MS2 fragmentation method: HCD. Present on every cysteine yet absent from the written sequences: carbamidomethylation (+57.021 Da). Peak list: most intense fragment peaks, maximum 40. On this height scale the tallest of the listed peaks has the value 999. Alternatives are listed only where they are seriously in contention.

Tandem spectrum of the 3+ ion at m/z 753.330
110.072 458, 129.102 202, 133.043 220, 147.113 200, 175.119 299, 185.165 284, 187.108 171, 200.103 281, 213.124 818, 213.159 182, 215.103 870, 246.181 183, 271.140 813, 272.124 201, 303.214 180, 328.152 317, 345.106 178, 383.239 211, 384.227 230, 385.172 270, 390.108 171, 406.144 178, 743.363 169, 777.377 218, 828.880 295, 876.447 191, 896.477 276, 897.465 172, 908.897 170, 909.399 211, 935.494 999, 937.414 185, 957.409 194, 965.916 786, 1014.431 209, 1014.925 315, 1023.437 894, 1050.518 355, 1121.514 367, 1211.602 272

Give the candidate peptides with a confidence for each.
[+42.0106]-AVDGGCGDTGDWEGRWNHVK
Confidence in the match: secure

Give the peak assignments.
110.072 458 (imm H), 129.102 202 (y1-H2O), 133.043 220 (imm C(cam)), 147.113 200 (y1), 175.119 299 (?), 185.165 284 (?), 187.108 171 (internal VD-CO), 200.103 281 (?), 213.124 818 (b2), 213.159 182 (?), 215.103 870 (internal VD), 246.181 183 (y2), 271.140 813 (?), 272.124 201 (internal VDG), 303.214 180 (?), 328.152 317 (b3), 345.106 178 (?), 383.239 211 (y3), 384.227 230 (?), 385.172 270 (b4), 390.108 171 (internal DGGC), 406.144 178 (?), 743.363 169 (?), 777.377 218 (?), 828.880 295 (y14^2), 876.447 191 (?), 896.477 276 (y7), 897.465 172 (?), 908.897 170 (y15^2), 909.399 211 (y15^2+i), 935.494 999 (?), 937.414 185 (y16^2), 957.409 194 (y17-NH3^2), 965.916 786 (y17^2), 1014.431 209 (y18-H2O^2), 1014.925 315 (y18-NH3^2), 1023.437 894 (y18^2), 1050.518 355 (?), 1121.514 367 (?), 1211.602 272 (y9)

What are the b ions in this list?
b2, b3 and b4.

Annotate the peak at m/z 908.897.
Ion: y15^2. m/z: 908.897. Corresponds to the last 15 residues (CGDTGDWEGRWNHVK), charge 2+.

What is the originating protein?
NEDD8-activating enzyme E1 catalytic subunit (UBA3, Q8TBC4), residues 23 to 42.